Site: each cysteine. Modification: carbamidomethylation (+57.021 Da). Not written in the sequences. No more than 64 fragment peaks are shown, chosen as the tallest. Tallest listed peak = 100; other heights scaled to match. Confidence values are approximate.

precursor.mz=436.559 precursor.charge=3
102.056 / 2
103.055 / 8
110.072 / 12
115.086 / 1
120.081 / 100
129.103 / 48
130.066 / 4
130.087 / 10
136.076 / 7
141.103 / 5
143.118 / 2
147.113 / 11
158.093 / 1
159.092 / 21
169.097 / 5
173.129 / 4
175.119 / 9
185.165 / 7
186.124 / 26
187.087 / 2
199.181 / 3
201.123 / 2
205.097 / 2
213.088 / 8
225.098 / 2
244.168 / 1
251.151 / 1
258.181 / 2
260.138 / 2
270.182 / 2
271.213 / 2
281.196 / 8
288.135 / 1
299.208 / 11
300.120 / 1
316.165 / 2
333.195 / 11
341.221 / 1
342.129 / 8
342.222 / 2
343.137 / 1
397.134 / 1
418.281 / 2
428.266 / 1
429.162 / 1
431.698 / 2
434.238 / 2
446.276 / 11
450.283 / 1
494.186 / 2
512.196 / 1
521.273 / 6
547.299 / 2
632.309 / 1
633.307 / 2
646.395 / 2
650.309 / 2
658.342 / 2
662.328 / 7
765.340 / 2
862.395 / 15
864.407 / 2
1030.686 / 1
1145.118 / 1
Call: FGKIPDESTWK (0.99)
Chemical formula: C61H90N14O18
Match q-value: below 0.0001
Protein: phosphoserine transaminase (ser-7, Q7RWH9)
Location: 171-181
Taxon: Neurospora crassa
Neutral mass: 1306.655 Da
Residues whose order the peaks leave open: F1-G2, T9-W10
Fragment matches: 120.081 -> imm. F, 129.103 -> y(1)-H2O, 186.124 -> internal GK, 159.092 -> imm. W, 862.395 -> y(7), 333.195 -> b(3), 299.208 -> internal GKI, 446.276 -> b(4), 147.113 -> y(1), 130.087 -> y(1)-NH3, 213.088 -> internal PD, 342.129 -> internal PDE, 521.273 -> y(4), 102.056 -> imm. E, 650.309 -> y(5), 434.238 -> y(3), 431.698 -> y(7)^2, 260.138 -> internal TW-CO, 205.097 -> b(2), 316.165 -> b(3)-NH3, 418.281 -> a(4), 765.340 -> y(6), 187.087 -> b(2)-H2O, 288.135 -> internal TW, 632.309 -> y(5)-H2O, 429.162 -> internal PDES, 158.093 -> b(3)-H2O^2, 428.266 -> b(4)-H2O

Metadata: Source species: Neurospora crassa. Conditions of this sample: strain: FGSC 2489; genotype: wild type; medium: Vogel's salts, pre-grown on 2% sucrose; treatment: D-galacturonic acid + L-rhamnose; dose: 1 mM each; time: 2 minute. The proteins underwent trypsin digestion. Spectra were acquired on Q Exactive.